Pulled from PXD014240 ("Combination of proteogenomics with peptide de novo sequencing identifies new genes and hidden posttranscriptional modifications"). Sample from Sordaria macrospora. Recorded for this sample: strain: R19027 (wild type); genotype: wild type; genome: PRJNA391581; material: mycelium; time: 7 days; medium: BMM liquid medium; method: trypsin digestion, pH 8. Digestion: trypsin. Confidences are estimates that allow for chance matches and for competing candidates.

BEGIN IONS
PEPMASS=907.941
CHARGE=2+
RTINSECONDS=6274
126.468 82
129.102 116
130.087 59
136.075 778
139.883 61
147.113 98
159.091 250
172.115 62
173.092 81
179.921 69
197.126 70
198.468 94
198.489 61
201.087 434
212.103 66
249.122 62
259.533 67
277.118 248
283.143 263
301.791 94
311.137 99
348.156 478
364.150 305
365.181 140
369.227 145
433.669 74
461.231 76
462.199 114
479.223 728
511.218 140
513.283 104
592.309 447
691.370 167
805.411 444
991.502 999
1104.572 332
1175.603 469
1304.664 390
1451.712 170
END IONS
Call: AEYFEAIWNVINW[+31.9898]K
Match probability: 90%
Molecular formula: C87H119N19O24
Intensity explained: 89%
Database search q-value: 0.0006
Protein: Superoxide dismutase (SMACR_05700, A0A8S8ZSY2)
Position in protein: 208-221
Taxon: Sordaria macrospora
Order not fixed by the main ion series: A1-E2
Assigned peaks:
mz,ion
129.102,y1-H2O
130.087,y1-NH3
136.075,imm Y
147.113,y1
159.091,imm W
173.092,a2
201.087,b2
249.122,internal FE-CO
277.118,internal FE
283.143,internal YF-CO
311.137,internal YF
348.156,y2-NH3
364.150,b3
365.181,y2
462.199,y3-NH3
479.223,y3
511.218,b4
513.283,internal IWNV
592.309,y4
691.370,y5
805.411,y6
991.502,y7
1104.572,y8
1175.603,y9
1304.664,y10
1451.712,y11